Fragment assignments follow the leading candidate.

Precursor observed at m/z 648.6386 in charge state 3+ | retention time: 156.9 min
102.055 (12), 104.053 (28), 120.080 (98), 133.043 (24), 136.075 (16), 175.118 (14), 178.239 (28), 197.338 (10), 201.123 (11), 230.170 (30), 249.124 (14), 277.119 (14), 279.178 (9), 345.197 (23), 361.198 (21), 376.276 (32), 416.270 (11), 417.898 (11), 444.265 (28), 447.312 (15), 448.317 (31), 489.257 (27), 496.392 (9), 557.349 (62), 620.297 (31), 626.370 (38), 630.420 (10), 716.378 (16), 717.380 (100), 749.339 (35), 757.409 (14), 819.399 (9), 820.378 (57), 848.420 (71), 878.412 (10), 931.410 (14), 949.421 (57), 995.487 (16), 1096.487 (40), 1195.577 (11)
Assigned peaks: {"717.380": "b(4)", "120.080": "immonium F", "848.420": "b(5)", "557.349": "b(3)", "949.421": "y(7)", "820.378": "y(6)", "1096.487": "y(8)", "749.339": "y(5)", "620.297": "y(4)", "230.170": "cleaved tag", "444.265": "b(2)", "104.053": "immonium M", "489.257": "y(3)", "133.043": "immonium C(cam)", "345.197": "b(1)", "361.198": "y(2)", "995.487": "b(6)", "277.119": "int(FE)", "175.118": "y(1)", "931.410": "y(7)-H2O", "249.124": "int(FE-CO)", "102.055": "immonium E", "1195.577": "b(8)", "416.270": "a(2)"}
Likeliest peptide: (tmt)-DVLC(cam)MFEAEMQWR (prob. 0.99)
Modified residues: a TMT 6/10/11-plex tag on the N-terminus and carbamidomethylation on C4
Share of listed intensity explained: 76%
Backbone bonds with an ion: 12 of 12
From protein: NADH dehydrogenase [ubiquinone] 1 beta subcomplex subunit 10 (NDUFB10, A0ABI7WCT0)
Protein's organism: Felis catus
Stretches of unproven order: none

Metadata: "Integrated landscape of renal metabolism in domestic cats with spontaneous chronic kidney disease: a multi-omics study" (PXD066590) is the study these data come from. The biological source of the sample is Felis catus. Sample details: material: kidney medulla. The peptides result from digestion with trypsin. Acquired on Orbitrap Fusion Lumos.